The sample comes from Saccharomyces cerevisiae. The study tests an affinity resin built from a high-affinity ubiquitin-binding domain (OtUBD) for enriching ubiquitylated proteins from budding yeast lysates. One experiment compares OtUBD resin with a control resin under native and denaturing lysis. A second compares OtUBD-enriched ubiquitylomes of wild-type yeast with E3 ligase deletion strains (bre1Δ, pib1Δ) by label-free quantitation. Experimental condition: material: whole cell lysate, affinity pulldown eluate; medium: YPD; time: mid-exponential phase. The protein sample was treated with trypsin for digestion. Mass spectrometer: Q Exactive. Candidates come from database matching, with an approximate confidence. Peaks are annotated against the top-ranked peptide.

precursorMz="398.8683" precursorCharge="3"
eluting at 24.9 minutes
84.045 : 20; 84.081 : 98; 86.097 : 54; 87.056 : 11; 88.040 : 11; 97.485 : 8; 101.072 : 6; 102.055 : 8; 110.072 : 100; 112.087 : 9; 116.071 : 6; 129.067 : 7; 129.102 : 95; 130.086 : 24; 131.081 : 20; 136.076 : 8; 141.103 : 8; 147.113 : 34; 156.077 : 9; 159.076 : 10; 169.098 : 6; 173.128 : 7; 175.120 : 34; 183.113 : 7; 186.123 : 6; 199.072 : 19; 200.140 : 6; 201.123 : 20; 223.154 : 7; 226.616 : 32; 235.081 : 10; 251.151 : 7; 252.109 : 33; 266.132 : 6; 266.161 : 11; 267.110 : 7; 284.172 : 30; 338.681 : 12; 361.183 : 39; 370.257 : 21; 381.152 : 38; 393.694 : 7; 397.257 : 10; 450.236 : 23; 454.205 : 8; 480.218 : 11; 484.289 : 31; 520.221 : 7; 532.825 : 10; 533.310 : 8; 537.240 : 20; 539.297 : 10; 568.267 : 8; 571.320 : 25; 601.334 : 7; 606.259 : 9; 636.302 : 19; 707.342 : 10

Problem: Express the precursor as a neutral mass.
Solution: First m/z − 1.00728, then × 3: 1193.583 Da.

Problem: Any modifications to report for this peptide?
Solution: No, none to report.

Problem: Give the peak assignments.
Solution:
y1 +K	147.113
y2 +H	284.172
y3 +L	397.257
y4 +S	484.289
y5 +S	571.320
b2 +NH	252.109
b3 +E	381.152
b4 +V	480.218
b5 +G	537.240
y1-H2O	129.102
y1-NH3	130.086
y2-H2O	266.161
b2-NH3	235.081
b5-NH3	520.221
b6-H2O	606.259
a1	87.056
Imm-E-H2O	84.045
Imm-K-NH3	84.081
Imm-L/I	86.097
Imm-E	102.055
Imm-H	110.072

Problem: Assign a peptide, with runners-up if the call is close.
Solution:
  NHEVGSSSLHK: 0.99

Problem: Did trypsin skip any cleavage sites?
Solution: It has none.

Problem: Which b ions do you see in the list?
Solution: b2, b3, b4 and b5.